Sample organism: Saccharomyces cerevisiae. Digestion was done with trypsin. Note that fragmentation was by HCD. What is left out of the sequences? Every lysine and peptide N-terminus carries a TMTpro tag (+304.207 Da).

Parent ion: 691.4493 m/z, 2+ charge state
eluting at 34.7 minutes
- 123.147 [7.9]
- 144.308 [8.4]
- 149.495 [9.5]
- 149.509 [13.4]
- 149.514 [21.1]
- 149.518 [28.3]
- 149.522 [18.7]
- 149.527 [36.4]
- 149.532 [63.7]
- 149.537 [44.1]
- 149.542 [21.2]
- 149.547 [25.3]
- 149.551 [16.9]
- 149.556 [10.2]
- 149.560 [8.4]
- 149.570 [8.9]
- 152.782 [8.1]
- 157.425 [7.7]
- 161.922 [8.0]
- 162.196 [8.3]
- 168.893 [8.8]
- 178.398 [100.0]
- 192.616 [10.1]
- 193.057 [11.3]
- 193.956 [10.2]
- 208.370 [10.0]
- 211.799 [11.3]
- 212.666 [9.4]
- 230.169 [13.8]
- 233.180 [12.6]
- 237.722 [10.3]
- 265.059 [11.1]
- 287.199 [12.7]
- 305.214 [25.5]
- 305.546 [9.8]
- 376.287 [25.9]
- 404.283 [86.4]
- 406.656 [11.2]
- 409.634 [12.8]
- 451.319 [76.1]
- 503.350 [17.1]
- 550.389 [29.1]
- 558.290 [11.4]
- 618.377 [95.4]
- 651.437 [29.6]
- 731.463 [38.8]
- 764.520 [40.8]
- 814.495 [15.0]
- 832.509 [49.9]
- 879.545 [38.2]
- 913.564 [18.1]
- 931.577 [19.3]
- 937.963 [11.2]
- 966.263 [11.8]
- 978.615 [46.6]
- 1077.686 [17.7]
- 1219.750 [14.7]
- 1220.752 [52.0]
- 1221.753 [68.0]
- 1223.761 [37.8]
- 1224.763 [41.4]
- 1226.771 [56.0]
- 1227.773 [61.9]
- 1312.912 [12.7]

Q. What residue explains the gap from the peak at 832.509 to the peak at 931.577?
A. Gap: 99.068 | Match: valine (V) | Residue mass: 99.068

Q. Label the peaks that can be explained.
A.
451.32  y1
550.39  y2
651.44  y3
764.52  y4
879.55  y5
978.62  y6
404.28  b1
503.35  b2
618.38  b3
731.46  b4
832.51  b5
931.58  b6
814.50  b5-H2O
913.56  b6-H2O
376.29  a1
305.21  intact tag

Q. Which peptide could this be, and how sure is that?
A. VVDLTVK, high

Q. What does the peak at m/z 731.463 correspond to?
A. Ion b4 is the peak at m/z 731.463: the first 4 residues (VVDL), charge 1+.